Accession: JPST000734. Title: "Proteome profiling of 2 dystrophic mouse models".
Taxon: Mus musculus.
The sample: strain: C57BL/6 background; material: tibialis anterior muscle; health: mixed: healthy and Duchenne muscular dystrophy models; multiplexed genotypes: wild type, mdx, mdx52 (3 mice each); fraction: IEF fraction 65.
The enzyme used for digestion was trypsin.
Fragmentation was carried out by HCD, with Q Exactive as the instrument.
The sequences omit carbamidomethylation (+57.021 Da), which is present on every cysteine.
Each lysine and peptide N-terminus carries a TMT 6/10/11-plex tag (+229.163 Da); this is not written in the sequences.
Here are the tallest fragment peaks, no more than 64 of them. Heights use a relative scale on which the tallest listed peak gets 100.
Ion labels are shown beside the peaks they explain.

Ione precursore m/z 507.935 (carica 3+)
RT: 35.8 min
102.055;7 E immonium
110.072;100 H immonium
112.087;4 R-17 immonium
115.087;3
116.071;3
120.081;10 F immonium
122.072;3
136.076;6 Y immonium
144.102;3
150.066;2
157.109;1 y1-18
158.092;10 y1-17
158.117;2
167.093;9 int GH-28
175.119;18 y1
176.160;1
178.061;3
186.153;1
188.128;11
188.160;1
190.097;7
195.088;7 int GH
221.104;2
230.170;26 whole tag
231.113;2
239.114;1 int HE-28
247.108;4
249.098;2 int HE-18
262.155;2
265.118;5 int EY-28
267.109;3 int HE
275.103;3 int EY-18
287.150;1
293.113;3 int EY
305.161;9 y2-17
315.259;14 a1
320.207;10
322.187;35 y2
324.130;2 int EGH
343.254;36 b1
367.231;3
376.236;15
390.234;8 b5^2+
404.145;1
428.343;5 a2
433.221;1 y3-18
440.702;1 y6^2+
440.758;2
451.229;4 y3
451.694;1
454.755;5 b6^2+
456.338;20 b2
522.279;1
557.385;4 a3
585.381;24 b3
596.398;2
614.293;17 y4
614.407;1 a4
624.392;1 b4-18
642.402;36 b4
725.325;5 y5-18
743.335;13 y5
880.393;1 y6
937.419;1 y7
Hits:
- LIEGHEYQ(deam)FR (99%)
Modifications: deamidation on Q8
Formula: C67[13C]4H105N16[15N]O20
Calculated mass: 1520.7826 Da
Bond coverage: 9 of 9
From protein: Titin (Ttn, A2ASS6)
Position in protein: 21241-21250
Residues whose order the peaks leave open: none